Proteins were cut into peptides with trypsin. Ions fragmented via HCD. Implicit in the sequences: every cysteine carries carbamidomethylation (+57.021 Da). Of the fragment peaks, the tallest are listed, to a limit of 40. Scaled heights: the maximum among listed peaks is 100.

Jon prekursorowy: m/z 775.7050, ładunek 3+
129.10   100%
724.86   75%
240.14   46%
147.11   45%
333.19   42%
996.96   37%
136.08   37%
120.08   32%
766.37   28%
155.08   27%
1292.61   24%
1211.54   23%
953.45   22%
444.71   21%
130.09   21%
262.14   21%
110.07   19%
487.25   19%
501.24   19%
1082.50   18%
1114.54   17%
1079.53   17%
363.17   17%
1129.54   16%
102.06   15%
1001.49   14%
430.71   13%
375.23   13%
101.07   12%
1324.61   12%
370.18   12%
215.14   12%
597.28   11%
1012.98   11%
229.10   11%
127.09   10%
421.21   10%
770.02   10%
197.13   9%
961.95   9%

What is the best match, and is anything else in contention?
PGFTGHQYLLEEGEYRDWK [very high, 99%]

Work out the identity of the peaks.
m/z 147.11: y1
m/z 333.19: y2
m/z 953.45: y7
m/z 1082.50: y8
m/z 1211.54: y9
m/z 1324.61: y10
m/z 961.95: y15++
m/z 1114.54: y18++
m/z 155.08: b2
m/z 597.28: b6
m/z 363.17: b7++
m/z 444.71: b8++
m/z 1001.49: b9
m/z 501.24: b9++
m/z 996.96: b17++
m/z 129.10: y1-H2O
m/z 130.09: y1-NH3
m/z 127.09: a2
m/z 770.02: prec-NH3+++
m/z 101.07: Imm-Q
m/z 102.06: Imm-E
m/z 110.07: Imm-H
m/z 120.08: Imm-F
m/z 136.08: Imm-Y

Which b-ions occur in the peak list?
b2, b6, b7, b8, b9 and b17.

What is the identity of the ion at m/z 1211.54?
Ion y9 is the peak at m/z 1211.54: the last 9 residues (EEGEYRDWK), charge 1+.

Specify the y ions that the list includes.
y1, y2, y7, y8, y9, y10, y15 and y18.

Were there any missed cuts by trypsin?
Missed cleavages: 1; C-terminal to R16.